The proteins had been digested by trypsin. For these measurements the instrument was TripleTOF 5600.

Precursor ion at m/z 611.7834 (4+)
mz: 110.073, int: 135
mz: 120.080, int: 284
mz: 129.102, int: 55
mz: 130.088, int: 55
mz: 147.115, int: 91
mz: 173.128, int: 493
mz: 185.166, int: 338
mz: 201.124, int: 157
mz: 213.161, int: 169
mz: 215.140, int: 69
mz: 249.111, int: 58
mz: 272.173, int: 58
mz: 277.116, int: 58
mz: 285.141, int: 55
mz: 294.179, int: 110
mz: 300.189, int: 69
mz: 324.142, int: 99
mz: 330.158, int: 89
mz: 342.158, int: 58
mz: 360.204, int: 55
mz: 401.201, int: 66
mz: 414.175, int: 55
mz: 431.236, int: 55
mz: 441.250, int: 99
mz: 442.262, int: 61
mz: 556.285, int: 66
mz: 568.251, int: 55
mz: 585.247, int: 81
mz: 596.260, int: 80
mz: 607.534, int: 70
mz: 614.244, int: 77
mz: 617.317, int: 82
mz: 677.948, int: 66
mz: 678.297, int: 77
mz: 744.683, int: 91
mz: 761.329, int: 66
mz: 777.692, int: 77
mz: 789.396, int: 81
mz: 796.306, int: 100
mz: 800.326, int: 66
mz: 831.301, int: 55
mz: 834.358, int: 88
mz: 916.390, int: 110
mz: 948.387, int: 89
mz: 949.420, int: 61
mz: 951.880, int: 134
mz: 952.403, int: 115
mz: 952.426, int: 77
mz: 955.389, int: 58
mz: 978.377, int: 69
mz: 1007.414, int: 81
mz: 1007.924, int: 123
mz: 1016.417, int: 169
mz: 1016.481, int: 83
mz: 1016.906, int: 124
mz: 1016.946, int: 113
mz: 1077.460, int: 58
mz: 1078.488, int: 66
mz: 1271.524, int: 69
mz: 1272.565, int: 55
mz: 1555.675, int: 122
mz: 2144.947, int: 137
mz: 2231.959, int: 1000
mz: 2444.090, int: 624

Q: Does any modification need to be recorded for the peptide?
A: No, nothing to report.

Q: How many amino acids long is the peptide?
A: The peptide is 20 residues long.

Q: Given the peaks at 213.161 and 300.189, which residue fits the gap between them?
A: That is a gap of 87.028, so it matches serine (S) (residue mass 87.032).

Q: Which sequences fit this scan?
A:
  IVSIEAFEHFGHENYDDFFK, high

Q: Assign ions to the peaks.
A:
110.073  imm(H)
120.080  imm(F)
129.102  y1-H2O
130.088  y1-NH3
147.115  y1
173.128  internal-SI-CO
185.166  a2
201.124  internal-SI
213.161  b2
277.116  internal-FE
294.179  y2
300.189  b3
342.158  internal-HFG
401.201  internal-SIEA
414.175  internal-FEH
441.250  y3
442.262  y3 isotope
556.285  y4
607.534  prec-NH3++++
677.948  y16+++
744.683  y18+++
777.692  y19+++
834.358  y6
916.390  y14++
948.387  y7
951.880  y15++
1007.414  y16-H2O++
1007.924  y16-NH3++
1016.417  y16++
1016.906  y16++ isotope
1077.460  y8
1271.524  y10
1555.675  y12
2144.947  y17
2231.959  y18

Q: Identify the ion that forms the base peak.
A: That peak, m/z 2231.959, is y18: the last 18 residues (SIEAFEHFGHENYDDFFK), charge 1+.

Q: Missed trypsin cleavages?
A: Missed sites: 0.

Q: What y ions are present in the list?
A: y1, y2, y3, y4, y6, y7, y8, y10, y12, y14, y15, y16, y17, y18 and y19.